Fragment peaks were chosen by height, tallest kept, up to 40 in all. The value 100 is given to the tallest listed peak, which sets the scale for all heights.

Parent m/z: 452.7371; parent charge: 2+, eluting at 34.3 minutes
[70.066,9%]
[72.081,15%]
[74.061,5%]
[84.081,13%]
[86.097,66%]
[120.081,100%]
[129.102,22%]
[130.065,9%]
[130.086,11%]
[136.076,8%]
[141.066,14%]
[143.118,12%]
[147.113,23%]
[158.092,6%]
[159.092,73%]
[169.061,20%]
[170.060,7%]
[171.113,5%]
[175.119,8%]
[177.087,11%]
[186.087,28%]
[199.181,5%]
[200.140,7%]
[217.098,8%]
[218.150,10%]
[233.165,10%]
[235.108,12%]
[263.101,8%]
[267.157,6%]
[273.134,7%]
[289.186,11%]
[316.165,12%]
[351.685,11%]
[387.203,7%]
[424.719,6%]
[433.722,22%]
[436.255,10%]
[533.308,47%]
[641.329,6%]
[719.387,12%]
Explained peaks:
147.113 → y1
218.150 → y2
289.186 → y3
436.255 → y4
533.308 → y5
267.157 → y5 2+
719.387 → y6
186.087 → b2
129.102 → y1-H2O
130.086 → y1-NH3
200.140 → y2-H2O
351.685 → y6-NH3 2+
169.061 → b2-NH3
158.092 → a2
316.165 → internal-PFA
387.203 → internal-PFAA
70.066 → Imm-P
84.081 → Imm-K-NH3
120.081 → Imm-F
159.092 → Imm-W
Best hit: ANWPFAAK
How sure: confident
Alternatives: none
PTMs: none
Calculated monoisotopic mass: 903.4603 Da
Share of listed intensity explained: 64%
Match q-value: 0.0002
From protein: NADH dehydrogenase [ubiquinone] 1 beta subcomplex subunit 7 (PSYICH_LOCUS15451, A0A9P0DB35)
Position in protein: 79-86
Order not shown by the fragments: A1-N2

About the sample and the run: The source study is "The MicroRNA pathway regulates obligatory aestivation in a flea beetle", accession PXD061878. Taxon: Psylliodes chrysocephalus. Sample details: material: whole body, adult females (pool of 4). Digest: trypsin. Run on Q Exactive, fragmented with HCD.